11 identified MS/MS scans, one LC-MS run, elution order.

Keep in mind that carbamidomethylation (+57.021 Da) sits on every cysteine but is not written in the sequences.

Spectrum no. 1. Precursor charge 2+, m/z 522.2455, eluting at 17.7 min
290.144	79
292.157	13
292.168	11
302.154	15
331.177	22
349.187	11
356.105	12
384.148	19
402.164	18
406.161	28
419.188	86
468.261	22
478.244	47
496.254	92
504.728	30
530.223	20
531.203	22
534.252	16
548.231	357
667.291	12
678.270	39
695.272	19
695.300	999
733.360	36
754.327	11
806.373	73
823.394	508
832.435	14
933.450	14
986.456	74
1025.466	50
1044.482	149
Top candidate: GYKFEEDR (confidence 99%)
Share of listed intensity explained: 86%
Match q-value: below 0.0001
Marked peaks: 695.300 y5, 823.394 y6, 548.231 y4, 496.254 b4, 419.188 y3, 290.144 y2, 986.456 y7, 806.373 y6-NH3, 478.244 b4-H2O, 678.270 y5-NH3, 406.161 internal FEE, 531.203 y4-NH3, 468.261 a4, 331.177 b3-H2O, 530.223 y4-H2O, 402.164 y3-NH3, 534.252 internal KFEE, 349.187 b3

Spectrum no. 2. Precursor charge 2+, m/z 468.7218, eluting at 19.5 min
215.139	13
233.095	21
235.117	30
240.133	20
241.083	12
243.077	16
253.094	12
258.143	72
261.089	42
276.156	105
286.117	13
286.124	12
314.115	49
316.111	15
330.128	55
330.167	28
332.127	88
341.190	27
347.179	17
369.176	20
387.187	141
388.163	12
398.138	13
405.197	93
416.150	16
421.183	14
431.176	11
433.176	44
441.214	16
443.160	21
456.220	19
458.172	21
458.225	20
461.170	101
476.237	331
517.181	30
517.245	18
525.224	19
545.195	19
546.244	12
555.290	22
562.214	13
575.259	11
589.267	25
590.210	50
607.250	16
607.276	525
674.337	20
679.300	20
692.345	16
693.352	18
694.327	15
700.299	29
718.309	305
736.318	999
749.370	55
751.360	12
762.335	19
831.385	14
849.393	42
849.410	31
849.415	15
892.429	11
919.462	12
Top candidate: SLEMAEEK (confidence 99%)
Share of listed intensity explained: 77%
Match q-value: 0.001
Marked peaks: 736.318 y6, 607.276 y5, 476.237 y4, 718.309 y6-H2O, 387.187 y3-H2O, 276.156 y2, 461.170 internal EMAE, 405.197 y3, 332.127 internal EMA, 258.143 y2-H2O, 330.128 internal AEE, 314.115 internal EMA-H2O, 261.089 internal EM, 849.410 y7, 330.167 b3, 589.267 y5-H2O, 233.095 internal EM-CO, 458.225 y4-H2O, 831.385 y7-H2O
Further peaks fit a co-eluting peptide: TKPHCNIGTIGHVDHGK, charge 4, m/z 468.49; its peaks: 456.220 y4, 555.290 y5, 692.345 y6, 749.370 y7

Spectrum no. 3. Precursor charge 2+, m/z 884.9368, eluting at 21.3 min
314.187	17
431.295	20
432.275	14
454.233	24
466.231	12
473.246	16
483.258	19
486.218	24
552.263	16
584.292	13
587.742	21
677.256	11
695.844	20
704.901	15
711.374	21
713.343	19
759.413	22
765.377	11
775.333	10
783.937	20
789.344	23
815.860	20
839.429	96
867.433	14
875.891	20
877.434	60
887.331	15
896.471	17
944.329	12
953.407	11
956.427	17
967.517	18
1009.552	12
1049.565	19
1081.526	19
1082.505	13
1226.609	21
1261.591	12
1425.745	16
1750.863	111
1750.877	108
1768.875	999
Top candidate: ETLQACVAHAQEAGRK (confidence 90%)
Share of listed intensity explained: 58%
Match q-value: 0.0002
Marked peaks: 1768.875 parent, 454.233 b4-H2O, 759.413 y7, 1226.609 y11, 1049.565 y10-NH3, 713.343 y13++, 1081.526 b10, 967.517 y9, 896.471 y8

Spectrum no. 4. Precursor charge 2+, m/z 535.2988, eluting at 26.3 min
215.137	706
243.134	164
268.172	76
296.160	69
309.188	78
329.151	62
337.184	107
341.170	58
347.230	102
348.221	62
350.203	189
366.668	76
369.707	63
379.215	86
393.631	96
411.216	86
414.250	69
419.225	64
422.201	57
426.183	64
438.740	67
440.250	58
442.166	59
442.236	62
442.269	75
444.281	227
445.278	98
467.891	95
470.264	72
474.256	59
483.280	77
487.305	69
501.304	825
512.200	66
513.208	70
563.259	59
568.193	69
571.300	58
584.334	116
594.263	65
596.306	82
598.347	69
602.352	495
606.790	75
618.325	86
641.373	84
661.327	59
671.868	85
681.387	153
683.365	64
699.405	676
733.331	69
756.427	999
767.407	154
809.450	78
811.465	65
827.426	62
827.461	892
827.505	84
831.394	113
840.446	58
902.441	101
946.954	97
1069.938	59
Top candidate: ELAGPTGPSLK (confidence 99%)
Share of listed intensity explained: 61%
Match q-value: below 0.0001
Marked peaks: 756.427 y8, 827.461 y9, 501.304 y5, 215.137 a2, 699.405 y7, 602.352 y6, 444.281 y4, 350.203 y7++, 243.134 b2, 681.387 y7-H2O, 584.334 y6-H2O, 347.230 y3, 809.450 y9-H2O, 296.160 b3-H2O, 369.707 y8-H2O++

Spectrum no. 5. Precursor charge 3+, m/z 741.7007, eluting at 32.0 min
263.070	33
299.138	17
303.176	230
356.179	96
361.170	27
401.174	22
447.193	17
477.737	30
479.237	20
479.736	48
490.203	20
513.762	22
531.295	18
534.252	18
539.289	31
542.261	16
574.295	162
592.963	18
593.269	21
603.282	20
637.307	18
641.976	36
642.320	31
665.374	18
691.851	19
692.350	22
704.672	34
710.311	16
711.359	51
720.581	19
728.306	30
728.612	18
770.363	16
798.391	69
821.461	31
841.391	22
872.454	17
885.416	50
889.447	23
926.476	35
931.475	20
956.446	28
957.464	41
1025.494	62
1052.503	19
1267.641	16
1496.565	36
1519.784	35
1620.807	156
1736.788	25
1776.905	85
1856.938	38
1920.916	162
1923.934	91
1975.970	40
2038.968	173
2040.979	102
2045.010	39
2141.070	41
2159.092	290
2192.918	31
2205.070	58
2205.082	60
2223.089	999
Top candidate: LADM(ox)GVTHLALEASSHGVDQR (confidence 99%)
Share of listed intensity explained: 64%
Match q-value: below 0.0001
Marked peaks: 2223.089 parent, 303.176 y2, 2038.968 y19, 574.295 y5, 1920.916 b19, 1620.807 y15, 356.179 y6++, 1923.934 y18, 1776.905 y17, 798.391 y7, 1025.494 b10, 711.359 y6, 885.416 y8, 1519.784 y14, 477.737 b9++, 956.446 y9, 692.350 y13++ M+1, 841.391 b8, 401.174 y3-NH3, 603.282 b6, 691.851 y13++, 534.252 y10-H2O++, 447.193 b4, 1267.641 b12

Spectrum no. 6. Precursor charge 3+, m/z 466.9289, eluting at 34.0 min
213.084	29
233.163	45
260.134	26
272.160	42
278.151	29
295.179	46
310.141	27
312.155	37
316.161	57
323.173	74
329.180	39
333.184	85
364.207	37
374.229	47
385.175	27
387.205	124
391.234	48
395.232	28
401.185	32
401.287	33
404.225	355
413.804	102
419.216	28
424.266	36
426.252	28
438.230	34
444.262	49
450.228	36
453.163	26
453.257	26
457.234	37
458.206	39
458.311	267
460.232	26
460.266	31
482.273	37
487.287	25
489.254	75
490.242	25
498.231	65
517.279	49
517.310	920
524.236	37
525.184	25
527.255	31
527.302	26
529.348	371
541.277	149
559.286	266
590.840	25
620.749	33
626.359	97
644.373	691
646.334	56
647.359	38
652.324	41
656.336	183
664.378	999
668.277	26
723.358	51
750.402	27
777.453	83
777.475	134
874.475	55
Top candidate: AFKPDPVDAGLIR (confidence 99%)
Share of listed intensity explained: 49%
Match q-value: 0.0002
Marked peaks: 664.378 y12++, 644.373 y6, 529.348 y5, 458.311 y4, 559.286 b5, 656.336 b6, 541.277 b5-H2O, 626.359 y6-H2O, 444.262 b4, 312.155 internal DPV, 524.236 internal PDPVD, 401.287 y3, 426.252 b4-H2O, 310.141 internal PDP, 590.840 y11++

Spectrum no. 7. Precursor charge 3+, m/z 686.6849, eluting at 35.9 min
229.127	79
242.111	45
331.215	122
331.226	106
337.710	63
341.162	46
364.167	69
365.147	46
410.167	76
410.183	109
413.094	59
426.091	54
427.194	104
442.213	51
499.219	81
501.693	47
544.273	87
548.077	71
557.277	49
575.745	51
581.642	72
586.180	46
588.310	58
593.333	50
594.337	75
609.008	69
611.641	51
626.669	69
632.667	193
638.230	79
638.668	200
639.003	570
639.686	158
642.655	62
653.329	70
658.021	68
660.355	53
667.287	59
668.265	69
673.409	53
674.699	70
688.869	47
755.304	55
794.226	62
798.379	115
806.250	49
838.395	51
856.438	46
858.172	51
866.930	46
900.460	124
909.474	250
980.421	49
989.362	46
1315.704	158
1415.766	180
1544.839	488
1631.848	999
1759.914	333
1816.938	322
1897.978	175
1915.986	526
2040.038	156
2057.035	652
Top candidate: SGPGQSEVMNIIGDVKDRR (confidence 90%)
Share of listed intensity explained: 37%
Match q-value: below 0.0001
Marked peaks: 1631.848 y14, 1544.839 y13, 1759.914 y15, 1816.938 y16, 638.668 y17+++, 1415.766 y12, 900.460 y16-NH3++, 331.215 y2, 798.379 b16-NH3++, 427.194 b5, 410.167 b5-NH3, 673.409 y5, 593.333 y10++, 242.111 b3

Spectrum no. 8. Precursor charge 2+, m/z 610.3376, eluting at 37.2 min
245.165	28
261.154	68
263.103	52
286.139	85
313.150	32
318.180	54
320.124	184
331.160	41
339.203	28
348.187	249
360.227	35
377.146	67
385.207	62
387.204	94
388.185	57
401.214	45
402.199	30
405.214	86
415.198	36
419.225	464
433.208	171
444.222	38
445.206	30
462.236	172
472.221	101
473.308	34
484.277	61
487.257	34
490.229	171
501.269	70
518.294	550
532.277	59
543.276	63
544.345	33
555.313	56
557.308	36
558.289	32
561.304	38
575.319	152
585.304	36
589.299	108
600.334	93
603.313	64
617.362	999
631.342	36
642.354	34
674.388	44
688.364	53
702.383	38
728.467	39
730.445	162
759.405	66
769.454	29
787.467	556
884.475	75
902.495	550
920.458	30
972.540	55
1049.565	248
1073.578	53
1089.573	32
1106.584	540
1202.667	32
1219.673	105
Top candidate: IGFDGIVVASNK (confidence 99%)
Share of listed intensity explained: 83%
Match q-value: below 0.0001
Marked peaks: 617.362 y6, 787.467 y8, 902.495 y9, 518.294 y5, 1106.584 y11, 419.225 y4, 348.187 y3, 1049.565 y10, 320.124 internal GFD, 462.236 a5, 433.208 b4, 490.229 b5, 730.445 y7, 575.319 a6, 1219.673 parent, 472.221 b5-H2O, 600.334 y6-NH3, 405.214 a4, 286.139 internal DGI, 884.475 y9-H2O, 501.269 y5-NH3, 261.154 y2, 377.146 internal GFDG, 603.313 b6, 385.207 internal DGIV, 318.180 b3, 263.103 internal FD, 401.214 y4-H2O, 674.388 a7, 331.160 y3-NH3, 702.383 b7, 415.198 b4-H2O, 585.304 b6-H2O, 402.199 y4-NH3, 769.454 y8-H2O

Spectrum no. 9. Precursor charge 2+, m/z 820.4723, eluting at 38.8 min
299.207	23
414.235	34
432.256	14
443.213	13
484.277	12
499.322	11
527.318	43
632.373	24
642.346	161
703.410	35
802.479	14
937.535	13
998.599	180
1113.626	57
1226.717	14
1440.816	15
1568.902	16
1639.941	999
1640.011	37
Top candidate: AKVDLDPVVASIGLSR (confidence 99%)
Share of listed intensity explained: 97%
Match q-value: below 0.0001
Marked peaks: 1639.941 parent, 998.599 y10, 642.346 b6, 1113.626 y11, 527.318 b5, 703.410 y7, 414.235 b4, 632.373 y6, 299.207 b3, 1568.902 y15, 1440.816 y14, 802.479 y8, 432.256 y4, 1226.717 y12, 937.535 b9, 443.213 internal VDLD, 499.322 a5

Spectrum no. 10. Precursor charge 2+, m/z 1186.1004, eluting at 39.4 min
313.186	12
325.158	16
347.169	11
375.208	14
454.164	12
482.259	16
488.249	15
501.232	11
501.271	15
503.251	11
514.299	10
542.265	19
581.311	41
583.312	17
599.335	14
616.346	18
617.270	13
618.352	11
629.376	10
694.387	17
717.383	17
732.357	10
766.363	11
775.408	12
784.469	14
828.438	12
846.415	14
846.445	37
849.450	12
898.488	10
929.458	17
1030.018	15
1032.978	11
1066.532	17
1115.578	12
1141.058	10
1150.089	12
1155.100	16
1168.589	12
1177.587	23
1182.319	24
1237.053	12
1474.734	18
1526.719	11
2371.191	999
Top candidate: LQAFGVTEPTAGTDTTSISTFAR (confidence 90%)
Share of listed intensity explained: 73%
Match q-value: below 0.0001
Marked peaks: 2371.191 parent, 581.311 y5, 846.445 b8, 1177.587 parent-NH3++, 616.346 b6, 694.387 y6, 717.383 b7, 1030.018 y20++, 313.186 b3, 828.438 b8-H2O, 1115.578 b11

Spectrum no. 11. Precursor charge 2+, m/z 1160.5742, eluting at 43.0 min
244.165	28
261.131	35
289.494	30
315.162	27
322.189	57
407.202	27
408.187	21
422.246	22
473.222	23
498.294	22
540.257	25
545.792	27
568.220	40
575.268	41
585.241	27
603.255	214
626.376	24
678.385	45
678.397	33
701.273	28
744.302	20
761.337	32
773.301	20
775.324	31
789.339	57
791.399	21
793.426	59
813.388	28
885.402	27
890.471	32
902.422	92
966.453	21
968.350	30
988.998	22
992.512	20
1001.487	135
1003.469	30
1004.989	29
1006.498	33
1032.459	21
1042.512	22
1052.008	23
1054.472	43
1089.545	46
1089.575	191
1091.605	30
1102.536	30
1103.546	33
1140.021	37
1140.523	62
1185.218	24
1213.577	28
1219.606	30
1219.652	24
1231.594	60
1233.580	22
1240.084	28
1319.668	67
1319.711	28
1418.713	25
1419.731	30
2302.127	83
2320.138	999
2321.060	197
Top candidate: GCASQVWLVTEPQADGSIVFR (confidence 99%)
Share of listed intensity explained: 58%
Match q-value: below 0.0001
Marked peaks: 2320.138 parent, 603.255 b6, 1089.575 y10, 1001.487 b9, 902.422 b8, 1319.668 y12, 1231.594 b11, 793.426 y7, 789.339 b7, 322.189 y2, 1103.546 b10 M+1, 678.397 y6, 1102.536 b10, 1213.577 b11-H2O, 885.402 b8-NH3, 585.241 b6-H2O, 1418.713 y13, 992.512 y9

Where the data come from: The sample was sourced from Caulobacter vibrioides NA1000. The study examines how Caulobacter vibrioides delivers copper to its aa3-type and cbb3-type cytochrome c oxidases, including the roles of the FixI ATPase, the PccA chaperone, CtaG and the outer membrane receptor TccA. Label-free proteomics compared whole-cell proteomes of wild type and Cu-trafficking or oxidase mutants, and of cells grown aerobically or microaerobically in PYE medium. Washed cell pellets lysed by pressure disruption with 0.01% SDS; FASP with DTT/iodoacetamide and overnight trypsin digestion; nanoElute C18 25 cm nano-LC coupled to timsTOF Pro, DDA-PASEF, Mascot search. Enzyme used for proteolysis: trypsin. Instrument: timsTOF Pro.